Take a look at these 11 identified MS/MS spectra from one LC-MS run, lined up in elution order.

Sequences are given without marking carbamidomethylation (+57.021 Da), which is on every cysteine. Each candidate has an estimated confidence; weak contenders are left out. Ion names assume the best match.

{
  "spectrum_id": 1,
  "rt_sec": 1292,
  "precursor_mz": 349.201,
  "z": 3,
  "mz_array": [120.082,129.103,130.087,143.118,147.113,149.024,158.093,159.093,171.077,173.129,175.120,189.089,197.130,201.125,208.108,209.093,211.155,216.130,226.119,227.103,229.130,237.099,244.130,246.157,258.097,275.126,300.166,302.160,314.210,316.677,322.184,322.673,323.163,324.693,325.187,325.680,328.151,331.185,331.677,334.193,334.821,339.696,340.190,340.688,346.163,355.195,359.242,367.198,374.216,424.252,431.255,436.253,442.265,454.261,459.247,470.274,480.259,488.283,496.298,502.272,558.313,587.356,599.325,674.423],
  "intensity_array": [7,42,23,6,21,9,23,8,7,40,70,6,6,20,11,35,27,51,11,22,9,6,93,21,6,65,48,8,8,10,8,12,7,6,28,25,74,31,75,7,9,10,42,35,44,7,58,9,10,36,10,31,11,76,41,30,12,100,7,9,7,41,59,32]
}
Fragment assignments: 488.283 y4 | 328.151 b3-18 | 175.120 y1 | 275.126 b2 | 359.242 y3 | 346.163 b3 | 459.247 b4 | 587.356 y5 | 470.274 y4-18 | 158.093 y1-17 | 246.157 y2 | 431.255 a4 | 229.130 y2-17 | 558.313 b5
Shortlist:
  HHAIVELAR 99%

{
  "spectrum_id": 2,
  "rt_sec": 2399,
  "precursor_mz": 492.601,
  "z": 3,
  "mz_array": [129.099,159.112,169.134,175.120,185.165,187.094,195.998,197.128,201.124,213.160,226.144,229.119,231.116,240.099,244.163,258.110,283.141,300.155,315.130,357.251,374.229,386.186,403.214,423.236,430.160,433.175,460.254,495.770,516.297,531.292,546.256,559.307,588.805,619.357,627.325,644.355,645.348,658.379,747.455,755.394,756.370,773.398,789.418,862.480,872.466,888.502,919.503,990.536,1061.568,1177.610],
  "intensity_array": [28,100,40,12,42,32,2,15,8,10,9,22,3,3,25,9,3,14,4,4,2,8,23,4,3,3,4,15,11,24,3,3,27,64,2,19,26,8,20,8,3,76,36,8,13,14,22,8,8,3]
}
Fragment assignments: 159.112 a2 | 619.357 y5 | 169.134 int PV-28 | 588.805 y11^2+ | 645.348 y12^2+ | 531.292 y10^2+ | 919.503 y8 | 229.119 int ID | 747.455 y6 | 197.128 int PV | 495.770 y9^2+ | 300.155 int IDA | 175.120 y1 | 258.110 int DAA | 201.124 int VT | 990.536 y9 | 1061.568 y10 | 862.480 y7 | 315.130 int DAAG | 423.236 y3 | 460.254 y8^2+ | 374.229 y6^2+
Shortlist:
  SVIDAAGDKPVTFR 99%
Probably co-isolated: LVEQLPMR (2+, m/z 493.28): 213.160 b2 | 403.214 y3 | 516.297 y4 | 644.355 y5 | 773.398 y6 | 872.466 y7

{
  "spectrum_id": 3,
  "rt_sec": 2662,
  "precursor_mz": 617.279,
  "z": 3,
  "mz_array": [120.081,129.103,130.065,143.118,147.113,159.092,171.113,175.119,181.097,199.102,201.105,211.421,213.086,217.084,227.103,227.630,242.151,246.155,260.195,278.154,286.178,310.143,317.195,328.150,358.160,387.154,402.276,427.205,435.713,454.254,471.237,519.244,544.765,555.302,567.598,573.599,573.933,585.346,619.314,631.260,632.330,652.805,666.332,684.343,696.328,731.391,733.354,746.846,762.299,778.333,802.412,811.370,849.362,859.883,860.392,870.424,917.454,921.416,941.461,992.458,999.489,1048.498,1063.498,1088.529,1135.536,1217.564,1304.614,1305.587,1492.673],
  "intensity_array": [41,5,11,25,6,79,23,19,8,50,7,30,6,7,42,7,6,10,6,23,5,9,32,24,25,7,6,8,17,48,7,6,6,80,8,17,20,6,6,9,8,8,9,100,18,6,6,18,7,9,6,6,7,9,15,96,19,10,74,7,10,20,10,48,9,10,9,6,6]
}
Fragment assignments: 684.343 y6 | 870.424 y7 | 555.302 y5 | 159.092 imm W | 941.461 y8 | 454.254 y4 | 1088.529 y9 | 227.103 int PE | 120.081 imm F | 317.195 y3 | 328.150 int PET | 278.154 y5^2+ | 573.933 y15^3+ iso1 | 175.119 y1 | 746.846 y13^2+ | 696.328 y12^2+ | 573.599 y15^3+ | 435.713 y7^2+ | 860.392 y15^2+ iso1 | 1217.564 y10 | 246.155 y2 | 631.260 int PETSSE | 310.143 int PET-18 | 859.883 y15^2+ | 1304.614 y11 | 666.332 y6-18 | 427.205 y7-17^2+ | 652.805 y11^2+ | 762.299 b7 | 471.237 y8^2+ | 227.630 y4^2+ | 201.105 a2 | 217.084 int SE | 811.370 y14^2+ | 544.765 y9^2+ | 1492.673 y13
Shortlist:
  MPETSSEFAWETHAAR 99%
Probably co-isolated: AVAAGM[Oxidation]NPMDLK (2+, m/z 617.30): 147.113 y1 | 171.113 b2 | 242.151 b3 | 921.416 y8 | 992.458 y9 | 1063.498 y10

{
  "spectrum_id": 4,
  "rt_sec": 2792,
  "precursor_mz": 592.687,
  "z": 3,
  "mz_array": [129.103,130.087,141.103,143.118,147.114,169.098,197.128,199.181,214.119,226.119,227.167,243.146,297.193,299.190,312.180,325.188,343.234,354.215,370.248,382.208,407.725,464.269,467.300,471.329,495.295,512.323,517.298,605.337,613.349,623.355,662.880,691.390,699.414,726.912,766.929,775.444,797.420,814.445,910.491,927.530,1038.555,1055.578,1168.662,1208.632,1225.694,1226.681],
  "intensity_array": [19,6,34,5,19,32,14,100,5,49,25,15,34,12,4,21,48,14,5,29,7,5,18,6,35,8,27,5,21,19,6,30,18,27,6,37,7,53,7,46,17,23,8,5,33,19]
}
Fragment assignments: 199.181 a2 | 814.445 y7 | 226.119 int PAG | 343.234 y3 | 927.530 y8 | 775.444 y15^2+ | 495.295 int PAGVGL | 141.103 int PA-28 | 1225.694 y11 | 169.098 int PA | 691.390 y13^2+ | 382.208 int PAGVG | 726.912 y14^2+ | 517.298 y15^3+ | 1055.578 y9 | 613.349 y11^2+ | 325.188 int PAGV | 147.114 y1 | 129.103 y1-18 | 699.414 y6 | 1038.555 y9-17 | 243.146 int NK | 197.128 int PV | 1168.662 y10 | 407.725 y7^2+ | 797.420 y7-17 | 910.491 y8-17 | 130.087 y1-17 | 471.329 y4 | 766.929 y15-17^2+ | 662.880 y12^2+ | 214.119 int GVG | 464.269 y8^2+
Shortlist:
  LIPAGVGLQIDNNKPVK 99%

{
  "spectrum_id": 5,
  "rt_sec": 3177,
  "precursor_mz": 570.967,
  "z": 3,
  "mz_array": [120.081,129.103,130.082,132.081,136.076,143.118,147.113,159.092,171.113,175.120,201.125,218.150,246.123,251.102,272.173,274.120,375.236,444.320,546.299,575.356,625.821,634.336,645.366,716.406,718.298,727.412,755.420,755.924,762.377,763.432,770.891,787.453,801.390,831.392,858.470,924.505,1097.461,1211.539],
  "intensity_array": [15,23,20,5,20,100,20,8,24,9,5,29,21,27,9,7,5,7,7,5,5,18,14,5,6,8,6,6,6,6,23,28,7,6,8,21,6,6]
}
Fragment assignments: 143.118 a2 | 218.150 y2 | 787.453 y7 | 171.113 b2 | 129.103 y1-18 | 770.891 y13^2+ | 246.123 int SW-28 | 924.505 y8 | 147.113 y1 | 634.336 y11^2+ | 159.092 imm W | 444.320 y4 | 274.120 int SW | 762.377 y13-17^2+ | 625.821 y11-17^2+ | 201.125 y2-17
Shortlist:
  GISWNTQHEVDLLAK 99%

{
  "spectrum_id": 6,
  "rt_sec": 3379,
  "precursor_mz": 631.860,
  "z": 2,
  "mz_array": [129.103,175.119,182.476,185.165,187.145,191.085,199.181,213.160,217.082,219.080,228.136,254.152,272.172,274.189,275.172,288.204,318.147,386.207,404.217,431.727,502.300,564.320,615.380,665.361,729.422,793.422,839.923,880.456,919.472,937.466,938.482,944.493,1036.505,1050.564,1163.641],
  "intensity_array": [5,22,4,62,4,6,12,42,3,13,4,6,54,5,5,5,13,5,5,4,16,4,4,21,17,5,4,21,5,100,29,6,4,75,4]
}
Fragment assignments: 937.466 y8 | 1050.564 y9 | 185.165 a2 | 213.160 b2 | 175.119 y1 | 880.456 y7 | 665.361 y5 | 288.204 y2 | 919.472 y8-18 | 793.422 y6 | 386.207 int LGSQ | 564.320 y4 | 431.727 y7-18^2+ | 1163.641 y10
Shortlist:
  VLLGSQTFELR 99%

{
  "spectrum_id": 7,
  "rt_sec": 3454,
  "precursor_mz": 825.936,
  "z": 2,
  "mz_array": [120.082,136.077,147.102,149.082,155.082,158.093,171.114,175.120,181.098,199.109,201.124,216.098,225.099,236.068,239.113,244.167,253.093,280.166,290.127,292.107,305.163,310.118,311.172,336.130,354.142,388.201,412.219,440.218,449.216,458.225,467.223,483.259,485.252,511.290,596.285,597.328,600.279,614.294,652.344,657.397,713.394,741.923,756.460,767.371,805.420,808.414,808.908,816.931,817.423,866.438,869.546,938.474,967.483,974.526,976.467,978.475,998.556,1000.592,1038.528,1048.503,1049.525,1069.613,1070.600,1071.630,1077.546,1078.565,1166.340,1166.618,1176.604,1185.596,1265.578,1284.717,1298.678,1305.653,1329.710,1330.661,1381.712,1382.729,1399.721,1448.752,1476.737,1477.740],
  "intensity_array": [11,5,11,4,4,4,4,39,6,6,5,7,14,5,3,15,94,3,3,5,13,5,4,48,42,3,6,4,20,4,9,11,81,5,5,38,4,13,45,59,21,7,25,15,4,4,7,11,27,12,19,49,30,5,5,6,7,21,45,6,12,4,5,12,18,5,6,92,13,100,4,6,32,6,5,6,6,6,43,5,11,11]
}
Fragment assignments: 1166.618 b11 | 485.252 y3 | 938.474 y7 | 175.120 y1 | 597.328 y9^2+ | 817.423 precursor-17^2+ | 713.394 b7 | 1077.546 y8-17 | 305.163 y2-17 | 816.931 precursor-18^2+ | 120.082 imm F | 216.098 b3 | 1305.653 y10-17 | 136.077 imm Y | 440.218 b5-18 | 311.172 b4-18 | 600.279 y4 | 158.093 y1-17 | 458.225 b5
Shortlist:
  AGSLEVRPLQDYFR 90%

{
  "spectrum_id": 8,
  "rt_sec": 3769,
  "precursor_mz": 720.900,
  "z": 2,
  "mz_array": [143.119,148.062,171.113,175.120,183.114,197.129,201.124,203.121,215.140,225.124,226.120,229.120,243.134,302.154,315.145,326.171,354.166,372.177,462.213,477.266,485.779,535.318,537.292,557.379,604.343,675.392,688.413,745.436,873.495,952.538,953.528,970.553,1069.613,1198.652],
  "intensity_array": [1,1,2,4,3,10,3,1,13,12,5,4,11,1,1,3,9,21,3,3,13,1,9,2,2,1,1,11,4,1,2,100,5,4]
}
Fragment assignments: 970.553 y9 | 372.177 b3 | 485.779 y9^2+ | 215.140 a2 | 225.124 b2-18 | 243.134 b2 | 745.436 y7 | 197.129 int VP | 354.166 b3-18 | 1069.613 y10 | 226.120 int PQ | 1198.652 y11 | 175.120 y1 | 873.495 y8 | 229.120 int EV | 326.171 int EVP | 477.266 y9-17^2+ | 201.124 int EV-28 | 953.528 y9-17 | 557.379 y5 | 688.413 y6 | 535.318 y10^2+
Shortlist:
  ELEVPQGMGVILR 99%

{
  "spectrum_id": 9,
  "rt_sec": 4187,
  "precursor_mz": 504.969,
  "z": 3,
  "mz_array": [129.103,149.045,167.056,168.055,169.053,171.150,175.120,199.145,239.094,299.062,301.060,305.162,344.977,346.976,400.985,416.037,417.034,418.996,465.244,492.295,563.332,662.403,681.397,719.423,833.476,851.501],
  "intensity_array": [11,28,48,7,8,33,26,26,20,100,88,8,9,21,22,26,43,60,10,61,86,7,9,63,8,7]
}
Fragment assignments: 563.332 y5 | 719.423 y7 | 492.295 y4 | 171.150 a2 | 199.145 b2 | 175.120 y1 | 681.397 b8 | 305.162 y2-17 | 851.501 b10 | 662.403 y6
Shortlist:
  VVLGPGTGLGVAGLFR 90%

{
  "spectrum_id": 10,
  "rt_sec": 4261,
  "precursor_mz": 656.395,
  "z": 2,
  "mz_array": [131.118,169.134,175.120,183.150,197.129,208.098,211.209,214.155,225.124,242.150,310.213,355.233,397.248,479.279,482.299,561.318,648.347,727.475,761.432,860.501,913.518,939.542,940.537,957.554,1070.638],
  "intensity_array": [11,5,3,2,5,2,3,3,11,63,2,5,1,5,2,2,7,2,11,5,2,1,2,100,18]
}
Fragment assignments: 957.554 y8 | 242.150 b2 | 1070.638 y9 | 761.432 y6 | 225.124 b2-17 | 648.347 y5 | 169.134 int PV-28 | 197.129 int PV | 479.279 y8^2+ | 355.233 b3 | 860.501 y7 | 214.155 a2 | 175.120 y1 | 310.213 int IPV | 561.318 y4 | 939.542 y8-18 | 397.248 int PVIS
Shortlist:
  LQIPVISWTVR 99%

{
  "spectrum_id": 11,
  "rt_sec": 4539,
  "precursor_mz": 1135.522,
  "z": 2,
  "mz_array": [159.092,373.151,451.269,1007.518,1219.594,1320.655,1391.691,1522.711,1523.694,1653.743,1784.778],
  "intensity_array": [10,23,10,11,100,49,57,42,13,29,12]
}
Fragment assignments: 1219.594 y10 | 1391.691 y12 | 1320.655 y11 | 1522.711 y13 | 1653.743 y14 | 373.151 b3 | 1784.778 y15 | 1007.518 y8 | 159.092 imm W | 451.269 y3
Shortlist:
  WADLMMMATPDELQADIYR 99%

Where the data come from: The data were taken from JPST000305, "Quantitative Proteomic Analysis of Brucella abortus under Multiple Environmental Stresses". The origin of the sample is Brucella abortus. Conditions of this sample: strain: 104-M; material: cells. Proteolytic enzyme: trypsin. Note that the instrument was Q Exactive.